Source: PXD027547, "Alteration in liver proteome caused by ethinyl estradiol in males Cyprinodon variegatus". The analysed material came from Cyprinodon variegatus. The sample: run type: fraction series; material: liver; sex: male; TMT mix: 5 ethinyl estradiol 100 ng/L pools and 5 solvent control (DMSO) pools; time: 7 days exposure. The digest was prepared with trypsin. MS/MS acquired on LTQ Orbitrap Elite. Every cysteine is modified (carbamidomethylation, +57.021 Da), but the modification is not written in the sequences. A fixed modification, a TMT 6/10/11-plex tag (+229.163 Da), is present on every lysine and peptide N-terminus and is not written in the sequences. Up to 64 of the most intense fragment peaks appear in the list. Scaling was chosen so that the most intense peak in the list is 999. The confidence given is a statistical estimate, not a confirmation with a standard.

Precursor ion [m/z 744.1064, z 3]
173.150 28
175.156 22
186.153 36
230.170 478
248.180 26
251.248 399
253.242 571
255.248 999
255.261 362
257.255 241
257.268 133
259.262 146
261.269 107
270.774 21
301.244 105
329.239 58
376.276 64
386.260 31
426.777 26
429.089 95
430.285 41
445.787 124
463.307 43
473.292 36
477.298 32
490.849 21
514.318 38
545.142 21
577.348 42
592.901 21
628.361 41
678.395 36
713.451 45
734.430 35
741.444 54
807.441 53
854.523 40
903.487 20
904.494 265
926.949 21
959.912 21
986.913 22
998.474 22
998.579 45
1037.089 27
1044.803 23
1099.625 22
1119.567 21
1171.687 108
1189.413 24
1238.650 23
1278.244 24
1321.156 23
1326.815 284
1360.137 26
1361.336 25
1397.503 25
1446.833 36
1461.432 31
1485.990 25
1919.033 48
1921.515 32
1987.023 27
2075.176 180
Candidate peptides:
- VGQNLIKDPETNSK	0.99
Modified residues: only the fixed ones
Formula: C89[13C]12H171N22[15N]3O30
Monoisotopic mass: 2229.2937 Da
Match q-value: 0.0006
From protein: Prostamide/prostaglandin F synthase (A0A3Q2E1X1)
Protein positions: 9-22
Order not shown by the fragments: K7-D8
Peak annotations:
intact tag: 230.170
b8: 1326.815
y6: 904.494
a1: 301.244
y1: 376.276
b1: 329.239
b5: 741.444
y5: 807.441
a5: 713.451
y2: 463.307
y3: 577.348
b4: 628.361
b6: 854.523
b3: 514.318
y4: 678.395
b2: 386.260